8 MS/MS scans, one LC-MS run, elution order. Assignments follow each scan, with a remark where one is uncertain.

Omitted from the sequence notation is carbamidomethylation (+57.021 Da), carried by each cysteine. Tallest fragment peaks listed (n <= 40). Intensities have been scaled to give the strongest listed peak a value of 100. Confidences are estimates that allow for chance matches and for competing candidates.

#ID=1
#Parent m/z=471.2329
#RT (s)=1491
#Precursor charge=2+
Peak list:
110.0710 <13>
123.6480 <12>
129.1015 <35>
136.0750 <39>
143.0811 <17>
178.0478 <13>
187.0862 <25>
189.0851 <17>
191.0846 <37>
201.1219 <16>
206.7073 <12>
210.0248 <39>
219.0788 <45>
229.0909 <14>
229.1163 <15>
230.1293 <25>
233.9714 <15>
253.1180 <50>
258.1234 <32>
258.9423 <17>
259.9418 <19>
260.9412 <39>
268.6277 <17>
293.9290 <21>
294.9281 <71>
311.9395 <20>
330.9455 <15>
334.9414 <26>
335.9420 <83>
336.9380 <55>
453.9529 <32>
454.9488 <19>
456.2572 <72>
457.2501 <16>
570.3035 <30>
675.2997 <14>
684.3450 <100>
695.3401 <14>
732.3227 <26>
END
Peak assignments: 456.26 (y4), 570.30 (y5 +N), 684.35 (y6 +N), 258.12 (b2 +AW), 230.13 (a2)
Best hit: AWNNPSPR (high, 90%)

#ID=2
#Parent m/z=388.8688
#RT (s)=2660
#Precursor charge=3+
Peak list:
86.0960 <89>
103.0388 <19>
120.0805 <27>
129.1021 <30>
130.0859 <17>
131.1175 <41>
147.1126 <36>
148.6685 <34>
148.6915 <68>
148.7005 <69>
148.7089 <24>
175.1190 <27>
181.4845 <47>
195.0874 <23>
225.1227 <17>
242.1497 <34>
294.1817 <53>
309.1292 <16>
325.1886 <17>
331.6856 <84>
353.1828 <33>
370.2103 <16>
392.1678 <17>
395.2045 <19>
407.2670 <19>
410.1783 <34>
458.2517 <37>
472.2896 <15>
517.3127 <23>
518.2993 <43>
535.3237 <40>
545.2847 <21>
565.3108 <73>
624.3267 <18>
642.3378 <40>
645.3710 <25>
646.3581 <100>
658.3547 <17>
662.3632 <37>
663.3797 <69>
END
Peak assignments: 175.12 (y1 +R), 458.25 (y3 +PW), 545.28 (y4 +S), 642.34 (y5 +P), 195.09 (b2 +GH), 309.13 (b3 +N), 410.18 (b4 +T), 624.33 (y5-H2O), 392.17 (b4-H2O), 86.10 (imm(L/I))
Best hit: GHNTLPSPWR (very high, 99%)

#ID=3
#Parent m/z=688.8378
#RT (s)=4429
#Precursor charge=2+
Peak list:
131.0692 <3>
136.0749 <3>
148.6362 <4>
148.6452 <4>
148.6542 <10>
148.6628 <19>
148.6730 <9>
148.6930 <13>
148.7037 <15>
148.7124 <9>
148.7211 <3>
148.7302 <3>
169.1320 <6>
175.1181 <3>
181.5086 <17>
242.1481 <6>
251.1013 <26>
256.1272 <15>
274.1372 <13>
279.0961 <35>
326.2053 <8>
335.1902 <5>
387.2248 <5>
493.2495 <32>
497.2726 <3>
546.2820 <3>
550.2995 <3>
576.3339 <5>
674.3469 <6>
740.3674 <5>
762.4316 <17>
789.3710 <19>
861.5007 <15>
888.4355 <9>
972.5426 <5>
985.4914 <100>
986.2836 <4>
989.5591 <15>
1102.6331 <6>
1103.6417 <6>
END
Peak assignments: 175.12 (y1 +R), 546.28 (y4 +EEL), 674.35 (y5 +Q), 789.37 (y6 +D), 888.44 (y7 +V), 985.49 (y8 +P), 493.25 (y8++), 279.10 (b2 +DY), 251.10 (a2), 136.07 (imm(Y))
Best hit: DYIPVDQEELR (very high, 99%)
Apparently also in the isolation window: SSVLQVSVLQSTK/2 at m/z 688.39, with 274.14 (b3), 335.19 (y3), 387.22 (b4), 576.33 (y5), 762.43 (y7), 861.50 (y8), 989.56 (y9)

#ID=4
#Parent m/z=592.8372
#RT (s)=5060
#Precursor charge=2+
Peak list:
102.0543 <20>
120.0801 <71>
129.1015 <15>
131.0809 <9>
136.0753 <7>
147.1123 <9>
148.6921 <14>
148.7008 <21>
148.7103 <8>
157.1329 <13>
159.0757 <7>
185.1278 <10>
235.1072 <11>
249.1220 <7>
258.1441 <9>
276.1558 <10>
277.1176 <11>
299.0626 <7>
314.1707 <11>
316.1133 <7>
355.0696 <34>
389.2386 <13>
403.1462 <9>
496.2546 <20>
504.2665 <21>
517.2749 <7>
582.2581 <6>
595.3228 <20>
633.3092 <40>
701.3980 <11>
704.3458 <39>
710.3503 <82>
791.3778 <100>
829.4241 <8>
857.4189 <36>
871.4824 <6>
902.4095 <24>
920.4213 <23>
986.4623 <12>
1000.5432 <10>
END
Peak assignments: 147.11 (y1 +K), 517.27 (y4 +SPW), 701.40 (y6 +AI), 1000.54 (y9 +EAV), 185.13 (b2 +AI), 314.17 (b3 +E), 129.10 (y1-H2O), 157.13 (a2), 102.05 (imm(E))
Best hit: AIEAVAISPWK (high, 90%)
Apparently also in the isolation window: KFGYVDFESAEDLEK/3 at m/z 592.95, with 276.16 (y2), 389.24 (y3), 496.25 (b4), 504.27 (y4), 595.32 (b5), 633.31 (y5), 704.35 (y6), 710.35 (b6), 791.38 (y7), 857.42 (b7), 920.42 (y8), 986.46 (b8)

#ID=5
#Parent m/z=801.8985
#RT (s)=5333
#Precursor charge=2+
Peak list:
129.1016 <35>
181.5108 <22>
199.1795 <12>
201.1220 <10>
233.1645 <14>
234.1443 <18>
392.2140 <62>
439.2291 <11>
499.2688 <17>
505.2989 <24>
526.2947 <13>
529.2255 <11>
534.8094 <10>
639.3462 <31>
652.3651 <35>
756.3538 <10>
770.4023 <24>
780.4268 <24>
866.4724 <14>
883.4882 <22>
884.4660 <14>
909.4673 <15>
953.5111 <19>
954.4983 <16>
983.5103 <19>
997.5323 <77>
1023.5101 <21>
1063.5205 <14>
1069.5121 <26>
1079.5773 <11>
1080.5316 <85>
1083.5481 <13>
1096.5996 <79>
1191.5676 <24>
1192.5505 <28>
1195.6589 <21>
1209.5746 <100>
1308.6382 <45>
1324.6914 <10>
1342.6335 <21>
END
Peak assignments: 234.14 (y2 +SK), 1069.51 (y9), 1342.63 (y12 +SSV), 129.10 (y1-H2O), 233.16 (a2)
Best hit: LFSSVTFETVEESK (low, 60%)
Apparently also in the isolation window: LIEAEDNMNCQMSNITVTYR/3 at m/z 801.36, with 439.23 (y3), 639.35 (y5), 866.47 (y7), 953.51 (y8)

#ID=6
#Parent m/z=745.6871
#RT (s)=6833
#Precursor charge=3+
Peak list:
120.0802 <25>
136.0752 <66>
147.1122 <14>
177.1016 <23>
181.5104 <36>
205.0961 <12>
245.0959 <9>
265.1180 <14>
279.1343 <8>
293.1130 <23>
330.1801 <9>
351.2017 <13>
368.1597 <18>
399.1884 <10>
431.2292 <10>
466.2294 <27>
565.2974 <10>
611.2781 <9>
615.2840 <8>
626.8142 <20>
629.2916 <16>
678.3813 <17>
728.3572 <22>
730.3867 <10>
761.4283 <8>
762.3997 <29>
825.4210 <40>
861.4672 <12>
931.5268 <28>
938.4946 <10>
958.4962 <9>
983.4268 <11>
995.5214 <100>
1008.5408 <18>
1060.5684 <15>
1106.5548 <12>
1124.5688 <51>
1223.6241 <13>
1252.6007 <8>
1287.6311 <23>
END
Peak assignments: 147.11 (y1 +K), 762.40 (y7), 861.47 (y8 +V), 431.23 (y8++), 1008.54 (y9 +F), 626.81 (y11++ +PM[Oxidation]), 983.43 (b8), 120.08 (imm(F)), 136.08 (imm(Y))
Best hit: LGVENCYFPM[Oxidation]FVSQSALEK (high, 90%)
Apparently also in the isolation window: GFYEGIM[Oxidation]LVDGFK/2 at m/z 746.36, with 205.10 (b2), 351.20 (y3), 368.16 (b3), 466.23 (y4), 565.30 (y5), 678.38 (y6), 825.42 (y7), 938.49 (y8), 995.52 (y9), 1124.57 (y10), 1287.63 (y11)

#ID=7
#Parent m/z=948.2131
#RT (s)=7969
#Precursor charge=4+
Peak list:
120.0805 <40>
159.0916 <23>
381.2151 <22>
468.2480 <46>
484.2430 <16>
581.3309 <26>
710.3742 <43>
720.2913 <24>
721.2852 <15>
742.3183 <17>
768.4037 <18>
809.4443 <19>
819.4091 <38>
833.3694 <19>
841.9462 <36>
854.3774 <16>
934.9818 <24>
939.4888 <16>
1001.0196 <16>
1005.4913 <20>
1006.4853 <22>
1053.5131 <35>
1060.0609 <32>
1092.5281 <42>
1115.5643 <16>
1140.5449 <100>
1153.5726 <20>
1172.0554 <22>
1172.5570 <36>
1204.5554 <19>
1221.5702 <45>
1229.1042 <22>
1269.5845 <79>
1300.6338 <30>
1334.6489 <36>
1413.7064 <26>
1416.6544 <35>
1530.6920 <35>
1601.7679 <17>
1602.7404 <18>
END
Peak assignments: 819.41 (y7), 1005.49 (y8 +W), 1092.53 (y9 +S), 1221.57 (y10 +E), 1334.65 (y11 +L), 1140.54 (y28+++), 768.40 (b13++), 841.95 (b14++ +F), 934.98 (b15++ +W), 1172.06 (b19++), 1204.56 (y10-NH3), 468.25 (b4-NH3), 581.33 (b5-NH3), 120.08 (imm(F)), 159.09 (imm(W)), 1172.56 (b19++ isotope)
Best hit: KIENISHLTELQEFWMNDNLLESWSDLDELK (high, 90%)
Apparently also in the isolation window: FDENDVITCFANFESDEVELSYAK/3 at m/z 948.08, with 381.22 (y3), 710.37 (y6), 809.44 (y7), 833.37 (b7), 1053.51 (y9), 1269.58 (y11), 1416.65 (y12), 1530.69 (y13)

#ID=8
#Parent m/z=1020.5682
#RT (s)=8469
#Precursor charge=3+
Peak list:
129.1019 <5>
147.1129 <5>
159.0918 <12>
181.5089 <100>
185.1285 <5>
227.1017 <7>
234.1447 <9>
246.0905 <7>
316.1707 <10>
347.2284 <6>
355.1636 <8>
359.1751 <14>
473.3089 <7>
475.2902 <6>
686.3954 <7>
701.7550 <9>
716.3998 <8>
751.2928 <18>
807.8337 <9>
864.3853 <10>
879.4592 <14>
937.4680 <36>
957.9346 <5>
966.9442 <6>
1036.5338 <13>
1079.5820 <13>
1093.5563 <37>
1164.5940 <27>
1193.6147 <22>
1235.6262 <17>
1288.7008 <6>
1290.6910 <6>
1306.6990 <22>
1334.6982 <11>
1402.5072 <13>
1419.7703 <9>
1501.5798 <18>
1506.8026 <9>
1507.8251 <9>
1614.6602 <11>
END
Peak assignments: 147.11 (y1 +K), 473.31 (y4 +NLV), 716.40 (y6 +NE), 879.46 (y7 +Y), 1079.58 (y9 +SL), 1193.61 (y10 +N), 1306.70 (y11 +L), 1419.77 (y12 +I), 1506.80 (y13 +S), 185.13 (b2 +LA), 316.17 (b3 +M), 686.40 (b7), 129.10 (y1-H2O), 1288.70 (y11-H2O)
Best hit: LAMLTGVLLANGTLNASILNSLYNENLVK (high, 90%)

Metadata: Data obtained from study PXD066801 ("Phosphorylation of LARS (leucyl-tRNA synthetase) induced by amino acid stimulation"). Material from Homo sapiens was analysed. The enzyme used for digestion was trypsin. Instrument | Orbitrap Eclipse.